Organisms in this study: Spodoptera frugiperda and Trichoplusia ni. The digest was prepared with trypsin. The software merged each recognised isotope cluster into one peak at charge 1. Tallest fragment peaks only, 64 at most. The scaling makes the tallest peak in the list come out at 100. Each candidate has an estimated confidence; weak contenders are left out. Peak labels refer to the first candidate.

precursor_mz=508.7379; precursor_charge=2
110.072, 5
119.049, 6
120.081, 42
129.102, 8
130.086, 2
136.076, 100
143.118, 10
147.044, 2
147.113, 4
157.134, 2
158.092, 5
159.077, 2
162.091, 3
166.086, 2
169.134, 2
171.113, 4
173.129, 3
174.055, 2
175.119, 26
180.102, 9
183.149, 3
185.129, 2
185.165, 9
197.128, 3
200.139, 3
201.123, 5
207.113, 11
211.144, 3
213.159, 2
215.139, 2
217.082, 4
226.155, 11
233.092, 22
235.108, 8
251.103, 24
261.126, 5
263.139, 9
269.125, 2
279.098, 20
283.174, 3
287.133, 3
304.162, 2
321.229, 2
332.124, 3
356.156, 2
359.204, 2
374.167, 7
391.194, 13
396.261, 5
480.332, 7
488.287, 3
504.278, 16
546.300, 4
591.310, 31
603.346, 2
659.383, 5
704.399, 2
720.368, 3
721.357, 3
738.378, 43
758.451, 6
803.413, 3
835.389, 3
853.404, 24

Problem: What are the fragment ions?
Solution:
* 175.12 = y1+ +R
* 304.16 = y2+ +E
* 391.19 = y3+ +S
* 504.28 = y4+ +L
* 591.31 = y5+ +S
* 738.38 = y6+ +F
* 853.40 = y7+ +D
* 279.10 = b2+ +YD
* 158.09 = y1-NH3+
* 287.13 = y2-NH3+
* 374.17 = y3-NH3+
* 720.37 = y6-H2O+
* 721.36 = y6-NH3+
* 835.39 = y7-H2O+
* 251.10 = a2+
* 173.13 = SL-CO internal
* 201.12 = SL internal
* 207.11 = FS-CO internal
* 217.08 = SE internal
* 235.11 = FS internal
* 120.08 = imm. F
* 136.08 = imm. Y

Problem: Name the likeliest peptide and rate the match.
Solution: YDFSLSER
Confidence in the match: 0.99

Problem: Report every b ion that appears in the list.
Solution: b2.

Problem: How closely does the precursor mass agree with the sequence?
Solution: Theory gives m/z 508.7378; the error is then +0.2 ppm.